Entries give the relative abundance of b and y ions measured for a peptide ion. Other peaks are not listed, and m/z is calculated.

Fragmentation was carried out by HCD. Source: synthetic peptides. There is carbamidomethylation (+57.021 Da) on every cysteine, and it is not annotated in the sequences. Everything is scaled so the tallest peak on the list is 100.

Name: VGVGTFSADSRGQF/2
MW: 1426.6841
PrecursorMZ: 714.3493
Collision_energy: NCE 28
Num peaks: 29
157.10 15 b2
166.09 5 y1
256.17 12 b3
294.14 1 y2
313.19 10 b4
414.23 7 b5
507.27 3 y4
507.74 8 y9++
558.26 4 y10++
561.30 5 b6
586.77 10 y11++
594.30 38 y5
631.81 15 b13++
636.30 18 y12++
648.34 2 b7
664.82 15 y13++
709.33 35 y6
719.37 1 b8
780.36 46 y7
834.40 3 b9
867.40 100 y8
921.43 3 b10
1014.46 68 y9
1077.53 3 b11
1115.51 25 y10
1134.55 2 b12
1172.53 58 y11
1271.60 3 y12
1328.62 4 y13

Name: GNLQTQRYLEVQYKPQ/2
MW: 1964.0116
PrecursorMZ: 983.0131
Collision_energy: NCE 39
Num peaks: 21
147.08 34 y1
172.07 14 b2
244.13 100 y2
285.16 9 b3
372.22 9 y3
413.21 2 b4
481.25 1 b8++
514.26 4 b5
535.29 1 y4
537.79 1 b9++
642.32 1 b6
662.36 1 y10++
798.42 11 b7
909.98 1 b15++
961.48 5 b8
1074.57 5 b9
1203.61 41 b10
1302.68 10 b11
1430.74 13 b12
1593.80 3 b13
1721.90 10 b14

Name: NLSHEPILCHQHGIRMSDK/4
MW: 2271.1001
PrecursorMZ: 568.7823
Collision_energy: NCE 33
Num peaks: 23
147.11 25 y1
228.13 31 b2
315.16 4 y8+++
315.17 4 b3
375.20 3 y6++
472.24 17 y8++
536.27 16 y9++
564.62 21 y14+++
581.27 15 b5
601.29 4 b10++
604.80 39 y10++
653.32 14 y16+++
678.32 7 b6
682.33 23 y17+++
684.82 40 y11++
741.36 49 y12++
791.40 16 b7
797.90 12 y13++
806.42 19 y7
846.43 100 y14++
910.95 14 y15++
943.48 17 y8
1071.54 7 y9

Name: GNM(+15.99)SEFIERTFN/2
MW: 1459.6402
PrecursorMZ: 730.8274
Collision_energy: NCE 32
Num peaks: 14
133.06 20 y1
172.07 23 b2
280.13 11 y2
319.11 25 b3
381.18 2 y3
406.14 3 b4
537.28 36 y4
666.32 56 y5
779.40 58 y6
926.47 100 y7
1055.52 41 y8
1080.48 3 b9
1142.55 61 y9
1181.53 7 b10

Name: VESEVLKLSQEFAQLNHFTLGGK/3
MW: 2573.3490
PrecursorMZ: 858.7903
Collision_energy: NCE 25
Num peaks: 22
147.11 15 y1
229.12 61 b2
261.16 34 y3
445.19 32 b4
557.80 30 y10++
666.86 25 y12++
794.91 36 b14++
795.41 53 y14++
838.92 55 y15++
873.46 51 y8
895.47 100 y16++
898.52 38 b8
959.51 63 y17++
986.54 42 y9
1016.05 98 y18++
1065.59 66 y19++
1101.07 34 b19++
1157.61 32 b20++
1173.63 68 y21++
1214.63 29 b22++
1238.15 24 y22++
1242.66 34 b11

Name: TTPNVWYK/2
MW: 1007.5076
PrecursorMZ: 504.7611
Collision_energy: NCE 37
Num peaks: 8
147.11 51 y1
203.10 74 b2
310.18 94 y2
403.71 53 y6++
496.26 100 y3
595.32 41 y4
709.37 71 y5
806.42 100 y6

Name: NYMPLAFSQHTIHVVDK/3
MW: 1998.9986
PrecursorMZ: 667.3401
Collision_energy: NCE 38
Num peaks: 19
147.11 44 y1
262.14 80 y2
278.11 100 b2
361.21 74 y3
409.15 69 b3
460.28 37 y4
474.77 4 y8++
582.31 10 y10++
597.34 47 y5
655.85 11 y11++
691.36 22 y12++
710.42 16 y6
747.91 5 y13++
796.43 19 y14++
811.47 23 y7
948.53 32 y8
1163.62 28 y10
1310.69 17 y11
1381.72 8 y12

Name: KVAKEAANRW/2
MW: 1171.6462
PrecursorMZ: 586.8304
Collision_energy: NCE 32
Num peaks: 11
228.17 13 b2
299.21 13 b3
437.73 10 y7++
473.25 45 y8++
522.78 7 y9++
546.28 15 y4
617.32 37 y5
746.36 70 y6
874.45 33 y7
945.49 100 y8
1044.56 27 y9

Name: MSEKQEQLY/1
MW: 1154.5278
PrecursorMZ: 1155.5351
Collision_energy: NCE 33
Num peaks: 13
182.08 5 y1
219.08 7 b2
295.17 3 y2
348.12 20 b3
476.22 33 b4
604.28 100 b5
680.33 4 y5
733.32 77 b6
808.42 24 y6
861.38 50 b7
937.46 5 y7
974.46 39 b8
1024.49 5 y8

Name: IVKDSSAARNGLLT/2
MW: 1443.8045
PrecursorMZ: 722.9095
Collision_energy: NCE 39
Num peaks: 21
120.07 7 y1
213.16 15 b2
233.15 10 y2
456.28 11 b4
495.27 3 y10++
543.31 11 b5
550.30 4 b11++
606.84 3 b12++
616.83 10 y12++
673.40 8 y6
744.44 13 y7
815.47 17 y8
902.51 25 y9
928.52 5 b9
989.54 84 y10
1042.56 9 b10
1099.59 6 b11
1104.56 100 y11
1212.67 6 b12
1232.66 43 y12
1331.73 4 y13

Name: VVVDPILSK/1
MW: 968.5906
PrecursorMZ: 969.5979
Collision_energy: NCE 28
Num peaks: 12
199.14 8 b2
234.14 3 y2
347.23 13 y3
413.24 11 b4
460.31 3 y4
510.29 12 b5
557.37 100 y5
623.38 18 b6
672.39 18 y6
736.46 16 b7
771.46 11 y7
823.49 8 b8